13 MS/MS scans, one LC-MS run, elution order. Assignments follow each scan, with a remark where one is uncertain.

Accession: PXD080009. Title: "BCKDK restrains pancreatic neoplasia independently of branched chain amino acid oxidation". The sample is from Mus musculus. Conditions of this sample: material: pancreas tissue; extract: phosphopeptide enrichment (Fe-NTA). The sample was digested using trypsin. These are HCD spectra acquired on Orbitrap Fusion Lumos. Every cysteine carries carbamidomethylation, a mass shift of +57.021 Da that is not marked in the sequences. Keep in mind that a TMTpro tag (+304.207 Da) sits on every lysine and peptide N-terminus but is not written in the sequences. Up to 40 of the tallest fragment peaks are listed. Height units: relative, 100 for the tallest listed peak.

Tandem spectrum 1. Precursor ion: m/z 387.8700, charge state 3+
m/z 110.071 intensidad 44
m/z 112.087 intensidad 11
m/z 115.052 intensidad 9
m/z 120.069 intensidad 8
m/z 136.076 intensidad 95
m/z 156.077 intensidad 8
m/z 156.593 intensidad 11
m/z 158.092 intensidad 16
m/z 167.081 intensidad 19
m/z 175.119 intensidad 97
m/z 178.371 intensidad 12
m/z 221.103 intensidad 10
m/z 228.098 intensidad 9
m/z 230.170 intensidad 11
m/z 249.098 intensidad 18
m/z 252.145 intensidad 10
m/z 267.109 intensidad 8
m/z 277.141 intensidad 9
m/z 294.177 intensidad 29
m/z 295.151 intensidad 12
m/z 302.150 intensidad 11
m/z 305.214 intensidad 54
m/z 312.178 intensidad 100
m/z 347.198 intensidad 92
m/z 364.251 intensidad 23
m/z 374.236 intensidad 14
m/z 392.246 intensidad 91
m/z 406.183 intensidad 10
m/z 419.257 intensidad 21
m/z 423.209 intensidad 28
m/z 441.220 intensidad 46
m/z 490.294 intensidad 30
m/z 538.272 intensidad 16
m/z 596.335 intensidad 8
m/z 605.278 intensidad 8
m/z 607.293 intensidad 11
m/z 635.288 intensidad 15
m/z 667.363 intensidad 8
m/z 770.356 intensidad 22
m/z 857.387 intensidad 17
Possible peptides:
#1 SYS[-18.0106]PEHR (confidence 90%)
Backbone bonds with an ion: 6 of 6
Identified fragments: imm(H) 110.071, imm(R-NH3) 112.087, imm(Y) 136.076, y2++ 156.593, y1-NH3 158.092, int(S[-18.0106]P) 167.081, y1 175.119, int(EH-H2O) 249.098, int(EH) 267.109, y2-NH3 295.151, intact tag 305.214, y2 312.178, a1 364.251, b1 392.246, y3-H2O 423.209, y3 441.220, y4 538.272, a3 596.335, y5 607.293, y6 770.356

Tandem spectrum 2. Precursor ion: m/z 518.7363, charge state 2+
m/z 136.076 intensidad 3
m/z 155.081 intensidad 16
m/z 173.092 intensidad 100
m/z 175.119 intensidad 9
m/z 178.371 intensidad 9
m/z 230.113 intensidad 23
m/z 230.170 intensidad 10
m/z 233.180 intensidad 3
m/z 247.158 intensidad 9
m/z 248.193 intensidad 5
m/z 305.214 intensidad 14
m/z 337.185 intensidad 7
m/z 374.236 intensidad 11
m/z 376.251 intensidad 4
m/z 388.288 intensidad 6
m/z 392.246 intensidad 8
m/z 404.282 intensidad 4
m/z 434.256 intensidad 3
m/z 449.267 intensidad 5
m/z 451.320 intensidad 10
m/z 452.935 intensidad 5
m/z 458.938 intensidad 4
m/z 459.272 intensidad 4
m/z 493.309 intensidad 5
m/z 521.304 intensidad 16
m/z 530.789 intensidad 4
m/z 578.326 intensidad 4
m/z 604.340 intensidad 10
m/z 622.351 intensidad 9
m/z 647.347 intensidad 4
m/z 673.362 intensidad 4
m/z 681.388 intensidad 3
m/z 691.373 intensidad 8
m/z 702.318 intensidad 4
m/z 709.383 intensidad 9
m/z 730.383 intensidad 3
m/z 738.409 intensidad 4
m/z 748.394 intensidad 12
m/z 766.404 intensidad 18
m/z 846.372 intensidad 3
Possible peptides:
#1 S[+79.9663]FTSGPG (confidence 50%)
#2 SFT[+79.9663]SGPG (confidence 35%)
#3 SFTS[+79.9663]GPG (confidence 10%)
The site of the modification is ambiguous.
Identified fragments for the leading candidate: y2-H2O 155.081, y2 173.092, y3 230.113, intact tag 305.214, b2-H3PO4 521.304, b3-H3PO4 622.351, b3-H2O 702.318, b4-H3PO4 709.383, b5-H3PO4 766.404, b5-H2O 846.372

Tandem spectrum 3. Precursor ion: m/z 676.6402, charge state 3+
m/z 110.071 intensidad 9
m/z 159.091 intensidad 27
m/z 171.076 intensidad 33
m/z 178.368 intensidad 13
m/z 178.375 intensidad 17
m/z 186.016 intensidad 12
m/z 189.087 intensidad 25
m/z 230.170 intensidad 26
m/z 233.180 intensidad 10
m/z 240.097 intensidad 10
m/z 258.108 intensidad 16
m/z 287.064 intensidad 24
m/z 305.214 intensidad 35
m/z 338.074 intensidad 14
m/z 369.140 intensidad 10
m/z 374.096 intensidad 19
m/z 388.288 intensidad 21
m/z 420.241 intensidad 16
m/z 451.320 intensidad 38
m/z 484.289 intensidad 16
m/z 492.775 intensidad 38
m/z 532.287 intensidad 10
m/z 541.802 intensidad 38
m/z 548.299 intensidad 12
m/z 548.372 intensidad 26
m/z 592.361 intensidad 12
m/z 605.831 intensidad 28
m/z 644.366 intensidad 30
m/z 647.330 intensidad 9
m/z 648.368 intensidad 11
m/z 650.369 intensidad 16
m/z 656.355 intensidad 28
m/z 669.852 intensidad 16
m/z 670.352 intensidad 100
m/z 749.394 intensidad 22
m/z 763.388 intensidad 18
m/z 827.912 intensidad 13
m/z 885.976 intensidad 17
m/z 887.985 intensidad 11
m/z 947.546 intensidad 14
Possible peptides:
#1 DKDDQEWESTS[+79.9663] (confidence 70%)
#2 DKDDQEWEST[+79.9663]S (confidence 20%)
#3 DKDDQEWES[+79.9663]TS (confidence 5%)
The site of the modification is ambiguous.
Identified fragments for the leading candidate: imm(W) 159.091, y1 186.016, y2-H3PO4 189.087, y2 287.064, intact tag 305.214, y3 374.096, b1 420.241, b3++ 484.289, b4++ 541.802, b5++ 605.831, b6++ 670.352, b7++ 763.388, b8++ 827.912

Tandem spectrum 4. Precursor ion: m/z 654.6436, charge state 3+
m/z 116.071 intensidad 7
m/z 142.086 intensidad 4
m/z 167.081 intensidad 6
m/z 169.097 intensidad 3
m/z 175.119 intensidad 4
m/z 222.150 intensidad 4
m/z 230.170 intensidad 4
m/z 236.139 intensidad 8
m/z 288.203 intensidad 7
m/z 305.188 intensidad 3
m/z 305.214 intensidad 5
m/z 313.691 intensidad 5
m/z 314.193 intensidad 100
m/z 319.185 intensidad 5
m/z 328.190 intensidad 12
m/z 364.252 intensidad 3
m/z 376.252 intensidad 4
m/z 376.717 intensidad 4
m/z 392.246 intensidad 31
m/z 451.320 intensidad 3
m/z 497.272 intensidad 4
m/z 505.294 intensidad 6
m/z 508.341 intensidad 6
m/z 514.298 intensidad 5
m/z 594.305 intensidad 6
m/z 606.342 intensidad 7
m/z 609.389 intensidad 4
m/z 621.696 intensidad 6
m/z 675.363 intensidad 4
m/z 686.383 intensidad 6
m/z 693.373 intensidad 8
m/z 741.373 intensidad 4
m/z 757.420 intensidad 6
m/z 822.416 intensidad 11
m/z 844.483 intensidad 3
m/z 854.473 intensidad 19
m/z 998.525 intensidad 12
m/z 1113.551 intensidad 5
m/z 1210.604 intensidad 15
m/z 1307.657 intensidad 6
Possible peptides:
#1 SSDFTCSS[+79.9663]PTGK (confidence 70%)
#2 SSDFTCS[+79.9663]SPTGK (confidence 20%)
#3 SSDFT[+79.9663]CSSPTGK (confidence 10%)
The site of the modification is ambiguous.
Identified fragments for the leading candidate: intact tag 305.214, a1 364.252, b1 392.246, y1 451.320, y2 508.341, b3 594.305, y3 609.389, b4 741.373

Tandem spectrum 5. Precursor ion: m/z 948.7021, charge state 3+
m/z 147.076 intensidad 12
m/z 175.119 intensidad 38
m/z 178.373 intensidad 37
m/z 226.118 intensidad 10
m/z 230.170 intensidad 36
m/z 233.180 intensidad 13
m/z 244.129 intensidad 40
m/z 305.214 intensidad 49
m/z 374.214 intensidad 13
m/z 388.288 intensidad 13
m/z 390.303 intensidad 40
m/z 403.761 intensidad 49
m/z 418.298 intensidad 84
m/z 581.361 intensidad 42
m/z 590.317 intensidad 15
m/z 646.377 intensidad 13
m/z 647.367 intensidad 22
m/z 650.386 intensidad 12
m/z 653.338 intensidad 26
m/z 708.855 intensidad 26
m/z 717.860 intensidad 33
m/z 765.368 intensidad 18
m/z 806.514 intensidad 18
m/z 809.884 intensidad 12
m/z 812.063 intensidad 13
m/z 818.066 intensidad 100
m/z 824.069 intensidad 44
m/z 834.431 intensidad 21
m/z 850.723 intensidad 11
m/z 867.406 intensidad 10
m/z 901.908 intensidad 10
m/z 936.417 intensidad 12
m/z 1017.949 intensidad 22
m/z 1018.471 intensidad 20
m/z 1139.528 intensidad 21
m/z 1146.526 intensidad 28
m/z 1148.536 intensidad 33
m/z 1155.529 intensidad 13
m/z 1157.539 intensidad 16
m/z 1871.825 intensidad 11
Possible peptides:
#1 IYS[+79.9663]S[+79.9663]DS[+79.9663]DEGS[+79.9663]EEDKAQR (confidence 75%)
Identified fragments: y1 175.119, intact tag 305.214, y3 374.214, a1 390.303, y4++ 403.761, b1 418.298, b2 581.361, y7++ 590.317, b3-H3PO4 650.386, y9-H3PO4++ 653.338, y10-H3PO4++ 717.860, y4 806.514

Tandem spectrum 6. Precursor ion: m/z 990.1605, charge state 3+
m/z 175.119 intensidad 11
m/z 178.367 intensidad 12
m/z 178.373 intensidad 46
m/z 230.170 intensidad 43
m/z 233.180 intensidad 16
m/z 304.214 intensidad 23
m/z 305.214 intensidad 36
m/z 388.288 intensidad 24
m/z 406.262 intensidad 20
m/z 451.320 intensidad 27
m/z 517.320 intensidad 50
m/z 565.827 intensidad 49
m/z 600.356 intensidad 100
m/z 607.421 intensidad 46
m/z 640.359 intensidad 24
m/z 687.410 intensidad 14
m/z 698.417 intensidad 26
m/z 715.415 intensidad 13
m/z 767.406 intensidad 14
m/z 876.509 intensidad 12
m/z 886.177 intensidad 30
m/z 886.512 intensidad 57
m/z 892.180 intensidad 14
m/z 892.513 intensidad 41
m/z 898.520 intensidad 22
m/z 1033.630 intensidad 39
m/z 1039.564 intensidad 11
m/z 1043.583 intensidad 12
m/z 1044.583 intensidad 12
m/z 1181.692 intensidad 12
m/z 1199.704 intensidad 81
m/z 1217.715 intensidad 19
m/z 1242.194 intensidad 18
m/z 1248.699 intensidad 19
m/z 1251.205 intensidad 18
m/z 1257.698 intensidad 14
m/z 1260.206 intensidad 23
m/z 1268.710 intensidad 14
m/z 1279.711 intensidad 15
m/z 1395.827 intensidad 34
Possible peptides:
#1 TSS[+79.9663]KESS[+79.9663]PVPS[+79.9663]PTLDRK (confidence 25%)
#2 TS[+79.9663]SKESS[+79.9663]PVPS[+79.9663]PTLDRK (confidence 20%)
#3 TSSKES[+79.9663]S[+79.9663]PVPS[+79.9663]PTLDRK (confidence 15%)
The site of the modification is ambiguous.
Identified fragments for the leading candidate: y2++ 304.214, intact tag 305.214, b1 406.262, y1 451.320, y6++ 517.320, y8-H3PO4++ 600.356, y2 607.421, y10-H3PO4++ 698.417, y6 1033.630, y8-H3PO4 1199.704, y10-H3PO4 1395.827

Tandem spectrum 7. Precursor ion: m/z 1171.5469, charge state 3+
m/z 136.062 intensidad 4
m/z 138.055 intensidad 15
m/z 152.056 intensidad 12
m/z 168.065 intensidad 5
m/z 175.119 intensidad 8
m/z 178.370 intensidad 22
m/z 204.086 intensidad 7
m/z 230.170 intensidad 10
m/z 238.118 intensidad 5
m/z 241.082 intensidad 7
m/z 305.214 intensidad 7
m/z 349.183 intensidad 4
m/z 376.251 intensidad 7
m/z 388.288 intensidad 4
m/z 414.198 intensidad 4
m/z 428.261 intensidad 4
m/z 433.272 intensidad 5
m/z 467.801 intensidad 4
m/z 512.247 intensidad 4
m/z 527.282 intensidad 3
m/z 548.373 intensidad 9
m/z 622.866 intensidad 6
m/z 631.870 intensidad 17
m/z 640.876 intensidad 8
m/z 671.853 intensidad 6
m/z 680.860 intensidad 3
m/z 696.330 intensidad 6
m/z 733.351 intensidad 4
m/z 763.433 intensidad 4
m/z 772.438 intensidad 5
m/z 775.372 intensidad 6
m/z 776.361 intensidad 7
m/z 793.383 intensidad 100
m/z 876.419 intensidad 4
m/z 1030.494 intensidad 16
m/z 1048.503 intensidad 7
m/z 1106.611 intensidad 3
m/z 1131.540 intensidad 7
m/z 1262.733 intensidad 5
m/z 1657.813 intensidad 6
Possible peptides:
#1 AGKS[+79.9663]GTS[+79.9663]TPTTPGSTAITPGT[+79.9663]PPSYSSR (confidence 30%)
#2 AGKS[+79.9663]GTS[+79.9663]TPTTPGSTAIT[+79.9663]PGTPPSYSSR (confidence 25%)
#3 AGKS[+79.9663]GT[+79.9663]STPTTPGSTAITPGT[+79.9663]PPSYSSR (confidence 15%)
#4 AGKS[+79.9663]GT[+79.9663]STPTTPGSTAIT[+79.9663]PGTPPSYSSR (confidence 10%)
The site of the modification is ambiguous.
Identified fragments for the leading candidate: y1 175.119, intact tag 305.214, y3 349.183, b1 376.251, int(PGSTA) 414.198, b2 433.272, b4-H3PO4++ 467.801, y4 512.247, int(PGSTAI) 527.282, b8-H3PO4++ 680.860, y6 696.330, y7-H2O 775.372, y7-NH3 776.361, y7 793.383, y8-H3PO4 876.419, y10-H3PO4 1030.494, y11-H3PO4 1131.540, y17-H3PO4 1657.813

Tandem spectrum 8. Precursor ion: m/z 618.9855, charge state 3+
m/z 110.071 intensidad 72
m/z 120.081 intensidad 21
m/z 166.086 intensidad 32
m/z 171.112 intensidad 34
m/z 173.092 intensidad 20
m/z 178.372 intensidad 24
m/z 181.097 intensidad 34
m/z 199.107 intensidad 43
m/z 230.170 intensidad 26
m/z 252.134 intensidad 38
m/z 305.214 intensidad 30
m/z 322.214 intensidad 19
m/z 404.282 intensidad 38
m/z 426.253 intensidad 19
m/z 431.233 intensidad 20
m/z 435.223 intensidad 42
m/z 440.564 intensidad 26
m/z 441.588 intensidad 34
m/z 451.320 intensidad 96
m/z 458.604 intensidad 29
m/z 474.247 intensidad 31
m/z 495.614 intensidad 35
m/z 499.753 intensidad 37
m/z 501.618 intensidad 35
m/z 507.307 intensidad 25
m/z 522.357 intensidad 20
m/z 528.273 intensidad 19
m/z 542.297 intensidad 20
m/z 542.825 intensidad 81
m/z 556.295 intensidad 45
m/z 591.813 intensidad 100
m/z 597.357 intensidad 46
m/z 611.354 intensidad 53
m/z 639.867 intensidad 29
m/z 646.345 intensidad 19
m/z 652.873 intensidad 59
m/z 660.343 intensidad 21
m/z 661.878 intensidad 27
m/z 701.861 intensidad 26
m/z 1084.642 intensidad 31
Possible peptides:
#1 RLS[+79.9663]EQLAHTPTAF (confidence 99%)
Backbone bonds with an ion: 6 of 12
Identified fragments: imm(H) 110.071, imm(F) 120.081, y1 166.086, int(TP-CO) 171.112, int(TA) 173.092, int(TP-H2O) 181.097, int(TP) 199.107, intact tag 305.214, b3-H3PO4++ 322.214, y4 435.223, b5++ 499.753, b6-H3PO4++ 507.307, b7-H3PO4++ 542.825, b6++ 556.295, b7++ 591.813, b8-H3PO4++ 611.354, b8++ 660.343, b9-H3PO4++ 661.878, b9-H2O++ 701.861, b7-H3PO4 1084.642

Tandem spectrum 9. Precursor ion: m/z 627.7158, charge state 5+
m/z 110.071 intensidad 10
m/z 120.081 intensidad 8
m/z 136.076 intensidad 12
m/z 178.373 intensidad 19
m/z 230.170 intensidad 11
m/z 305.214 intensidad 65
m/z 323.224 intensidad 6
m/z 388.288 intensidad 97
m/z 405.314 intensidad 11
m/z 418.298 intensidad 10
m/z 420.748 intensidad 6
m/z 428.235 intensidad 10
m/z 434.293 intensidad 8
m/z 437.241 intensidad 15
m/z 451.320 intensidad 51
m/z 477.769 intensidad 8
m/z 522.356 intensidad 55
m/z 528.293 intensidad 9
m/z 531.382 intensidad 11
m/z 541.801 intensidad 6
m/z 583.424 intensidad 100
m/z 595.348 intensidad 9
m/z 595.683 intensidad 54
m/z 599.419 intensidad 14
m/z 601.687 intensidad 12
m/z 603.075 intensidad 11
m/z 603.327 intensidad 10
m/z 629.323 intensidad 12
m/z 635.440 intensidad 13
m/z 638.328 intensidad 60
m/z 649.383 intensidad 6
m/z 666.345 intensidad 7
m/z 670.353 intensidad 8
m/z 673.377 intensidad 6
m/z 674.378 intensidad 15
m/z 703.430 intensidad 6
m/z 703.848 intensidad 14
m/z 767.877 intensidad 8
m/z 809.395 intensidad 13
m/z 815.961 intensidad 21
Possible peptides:
#1 SGISHSVTSDMQTIEQES[+79.9663]PTLAK (confidence 35%)
#2 SGISHSVTSDMQT[+79.9663]IEQESPTLAK (confidence 20%)
#3 SGISHS[+79.9663]VTSDMQTIEQESPTLAK (confidence 20%)
The site of the modification is ambiguous.
Identified fragments for the leading candidate: imm(H) 110.071, intact tag 305.214, b6-H2O++ 428.235, y1-NH3 434.293, b6++ 437.241, y1 451.320, b7-H2O++ 477.769, y2 522.356, b8-H2O++ 528.293, y8++ 629.323, y3 635.440, b10++ 638.328, b4 649.383, b11++ 703.848, b12++ 767.877, b13-H2O++ 809.395

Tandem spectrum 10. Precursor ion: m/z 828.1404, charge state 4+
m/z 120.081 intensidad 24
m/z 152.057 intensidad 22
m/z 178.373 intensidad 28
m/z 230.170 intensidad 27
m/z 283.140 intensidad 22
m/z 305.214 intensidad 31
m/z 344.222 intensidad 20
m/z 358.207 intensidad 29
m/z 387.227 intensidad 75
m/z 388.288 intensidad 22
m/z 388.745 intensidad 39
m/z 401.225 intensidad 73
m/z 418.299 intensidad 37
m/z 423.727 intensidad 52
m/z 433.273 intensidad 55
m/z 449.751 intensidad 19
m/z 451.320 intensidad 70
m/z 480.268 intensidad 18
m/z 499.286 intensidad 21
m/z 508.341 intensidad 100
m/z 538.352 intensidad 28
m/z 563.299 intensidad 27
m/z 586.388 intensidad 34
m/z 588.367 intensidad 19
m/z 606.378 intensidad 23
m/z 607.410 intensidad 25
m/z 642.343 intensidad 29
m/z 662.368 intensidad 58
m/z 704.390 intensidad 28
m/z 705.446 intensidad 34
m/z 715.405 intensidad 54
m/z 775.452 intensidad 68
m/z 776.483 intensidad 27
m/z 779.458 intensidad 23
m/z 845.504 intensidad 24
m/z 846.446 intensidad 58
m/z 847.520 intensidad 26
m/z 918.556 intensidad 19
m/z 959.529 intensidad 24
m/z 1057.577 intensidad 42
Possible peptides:
#1 QPANMILETGQES[+79.9663]ETTSEEAGDVGK (confidence 25%)
#2 QPANMILETGQESETTS[+79.9663]EEAGDVGK (confidence 25%)
#3 QPANMILET[+79.9663]GQESETTSEEAGDVGK (confidence 20%)
#4 QPANMILETGQESETT[+79.9663]SEEAGDVGK (confidence 10%)
The site of the modification is ambiguous.
Identified fragments for the leading candidate: int(PAN) 283.140, intact tag 305.214, b1 433.273, y1 451.320, y2 508.341, y3 607.410, b4 715.405, y5 779.458, b5 846.446, b6 959.529

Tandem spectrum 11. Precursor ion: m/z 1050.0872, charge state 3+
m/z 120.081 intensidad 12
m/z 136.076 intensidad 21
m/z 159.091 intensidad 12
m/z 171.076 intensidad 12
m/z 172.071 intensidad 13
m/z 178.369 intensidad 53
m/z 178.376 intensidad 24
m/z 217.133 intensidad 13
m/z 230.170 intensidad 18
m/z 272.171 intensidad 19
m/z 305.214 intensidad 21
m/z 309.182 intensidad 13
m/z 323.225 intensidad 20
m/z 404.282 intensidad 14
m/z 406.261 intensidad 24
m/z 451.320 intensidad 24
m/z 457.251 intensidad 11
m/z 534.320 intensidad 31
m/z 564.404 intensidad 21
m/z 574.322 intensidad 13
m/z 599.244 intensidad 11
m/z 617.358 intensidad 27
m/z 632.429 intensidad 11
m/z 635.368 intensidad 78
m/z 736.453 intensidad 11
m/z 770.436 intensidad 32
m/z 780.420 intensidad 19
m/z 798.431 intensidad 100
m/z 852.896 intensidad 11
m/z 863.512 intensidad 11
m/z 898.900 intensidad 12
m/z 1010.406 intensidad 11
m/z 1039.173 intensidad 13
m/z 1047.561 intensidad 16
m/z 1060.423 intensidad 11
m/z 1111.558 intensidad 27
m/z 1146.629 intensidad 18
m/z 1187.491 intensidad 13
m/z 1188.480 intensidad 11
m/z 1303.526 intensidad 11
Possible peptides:
#1 TQTYPTDWS[+79.9663]DDESNNPFSSTDANGD (confidence 45%)
#2 TQTYPTDWSDDES[+79.9663]NNPFSSTDANGD (confidence 40%)
The site of the modification is ambiguous.
Identified fragments for the leading candidate: imm(F) 120.081, imm(Y) 136.076, imm(W) 159.091, int(NG) 172.071, intact tag 305.214, b1 406.261, b2 534.320, b3-H2O 617.358, b3 635.368, a4 770.436, b4-H2O 780.420, b4 798.431, y10 1010.406, b7 1111.558

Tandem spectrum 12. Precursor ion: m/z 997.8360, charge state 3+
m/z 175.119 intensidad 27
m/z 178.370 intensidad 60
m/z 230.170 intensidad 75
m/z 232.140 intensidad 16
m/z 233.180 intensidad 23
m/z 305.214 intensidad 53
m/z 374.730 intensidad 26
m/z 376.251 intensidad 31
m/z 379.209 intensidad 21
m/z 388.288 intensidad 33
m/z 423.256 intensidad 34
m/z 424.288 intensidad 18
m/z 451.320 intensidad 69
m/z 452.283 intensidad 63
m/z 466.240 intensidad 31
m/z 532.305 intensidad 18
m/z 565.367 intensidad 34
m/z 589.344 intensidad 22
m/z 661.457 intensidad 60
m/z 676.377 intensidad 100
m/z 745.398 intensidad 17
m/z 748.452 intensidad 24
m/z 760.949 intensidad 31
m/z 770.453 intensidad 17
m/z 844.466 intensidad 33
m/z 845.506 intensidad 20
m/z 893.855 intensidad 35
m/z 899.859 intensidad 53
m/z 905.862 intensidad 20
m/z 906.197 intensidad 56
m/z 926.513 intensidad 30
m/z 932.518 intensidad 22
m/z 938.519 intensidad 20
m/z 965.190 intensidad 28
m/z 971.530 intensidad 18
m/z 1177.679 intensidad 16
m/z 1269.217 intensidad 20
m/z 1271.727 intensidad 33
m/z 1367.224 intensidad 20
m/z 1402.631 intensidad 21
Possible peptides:
#1 ASSGKS[+79.9663]S[+79.9663]PFKVS[+79.9663]PLSFGR (confidence 35%)
#2 ASS[+79.9663]GKSS[+79.9663]PFKVS[+79.9663]PLSFGR (confidence 30%)
#3 AS[+79.9663]SGKSS[+79.9663]PFKVS[+79.9663]PLSFGR (confidence 10%)
#4 ASS[+79.9663]GKS[+79.9663]SPFKVS[+79.9663]PLSFGR (confidence 10%)
The site of the modification is ambiguous.
Identified fragments for the leading candidate: y1 175.119, y2 232.140, intact tag 305.214, b1 376.251, y3 379.209, y4 466.240, b3-H2O 532.305, y6 676.377, y7-H3PO4 745.398, y11-H3PO4++ 760.949, y8-H3PO4 844.466

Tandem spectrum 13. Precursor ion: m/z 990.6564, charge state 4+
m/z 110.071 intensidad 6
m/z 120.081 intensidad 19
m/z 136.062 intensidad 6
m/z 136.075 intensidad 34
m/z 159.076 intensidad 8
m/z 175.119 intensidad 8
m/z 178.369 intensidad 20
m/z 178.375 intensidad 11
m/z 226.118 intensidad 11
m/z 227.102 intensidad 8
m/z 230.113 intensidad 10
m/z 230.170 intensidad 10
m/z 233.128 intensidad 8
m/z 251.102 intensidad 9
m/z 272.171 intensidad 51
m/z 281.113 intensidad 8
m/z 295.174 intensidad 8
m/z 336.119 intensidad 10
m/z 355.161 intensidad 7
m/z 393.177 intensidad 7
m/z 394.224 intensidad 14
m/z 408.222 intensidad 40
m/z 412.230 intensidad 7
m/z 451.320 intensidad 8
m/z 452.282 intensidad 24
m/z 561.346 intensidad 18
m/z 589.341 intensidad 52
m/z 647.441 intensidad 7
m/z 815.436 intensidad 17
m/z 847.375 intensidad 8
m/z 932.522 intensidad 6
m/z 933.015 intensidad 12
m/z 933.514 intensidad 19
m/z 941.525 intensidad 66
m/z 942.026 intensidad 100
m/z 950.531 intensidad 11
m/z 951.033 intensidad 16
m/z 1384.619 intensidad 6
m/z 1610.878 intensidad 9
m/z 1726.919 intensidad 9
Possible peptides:
#1 FHPEPYGLEDDQRSMGYDDLDYGMMSDYGT[+79.9663]A (confidence 15%)
#2 FHPEPYGLEDDQRSMGYDDLDYGMMS[+79.9663]DYGTA (confidence 15%)
#3 FHPEPYGLEDDQRS[+79.9663]MGYDDLDYGMMSDYGTA (confidence 15%)
The site of the modification is ambiguous.
Identified fragments for the leading candidate: imm(H) 110.071, imm(F) 120.081, imm(Y) 136.075, y3-H3PO4 230.113, b2++ 295.174, int(GYD) 336.119, y4-H3PO4 393.177, b4++ 408.222, b1 452.282, a2 561.346, b2 589.341, b4 815.436, b21-NH3++ 1384.619